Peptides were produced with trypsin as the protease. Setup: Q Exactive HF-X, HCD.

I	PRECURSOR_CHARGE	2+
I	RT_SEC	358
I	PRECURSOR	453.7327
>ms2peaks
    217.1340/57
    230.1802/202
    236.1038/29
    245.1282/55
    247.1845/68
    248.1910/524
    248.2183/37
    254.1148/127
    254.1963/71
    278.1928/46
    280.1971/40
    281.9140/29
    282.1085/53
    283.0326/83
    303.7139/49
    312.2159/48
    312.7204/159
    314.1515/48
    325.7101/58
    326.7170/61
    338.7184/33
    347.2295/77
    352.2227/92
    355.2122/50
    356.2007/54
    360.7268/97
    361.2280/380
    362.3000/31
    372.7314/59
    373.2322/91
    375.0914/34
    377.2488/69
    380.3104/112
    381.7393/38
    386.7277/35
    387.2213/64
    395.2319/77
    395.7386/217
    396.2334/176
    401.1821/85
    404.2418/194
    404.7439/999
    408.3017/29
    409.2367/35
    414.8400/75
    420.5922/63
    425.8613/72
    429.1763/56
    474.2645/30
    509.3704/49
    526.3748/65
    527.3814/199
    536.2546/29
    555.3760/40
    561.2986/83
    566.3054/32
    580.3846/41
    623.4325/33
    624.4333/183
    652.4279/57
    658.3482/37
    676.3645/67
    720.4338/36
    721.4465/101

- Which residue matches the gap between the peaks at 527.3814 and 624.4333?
  Delta = 97.0519; match: proline (P) (residue mass 97.0528).

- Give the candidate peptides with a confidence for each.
  DS(ph)PFK(+4)PK(+4)
Posterior probability: 0.99

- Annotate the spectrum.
  precursor-H3PO4 2+ (404.7439); y2 (248.1910); y2-H2O (230.1802); y4 (527.3814); y5 (624.4333); y5 2+ (312.7204); y3 (380.3104); b2 (283.0326); b5-H3PO4 (561.2986); y6-H3PO4 2+ (347.2295); int PFK(+4) (377.2488); int PF-CO (217.1340); b4-H3PO4 (429.1763); int PF (245.1282); b3-H3PO4 (282.1085); y4-H2O (509.3704); int FK(+4) (280.1971); b6-H3PO4 (658.3482); y3-H2O (362.3000)

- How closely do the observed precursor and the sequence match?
  Theoretical m/z 453.7323; mass error +1.0 ppm.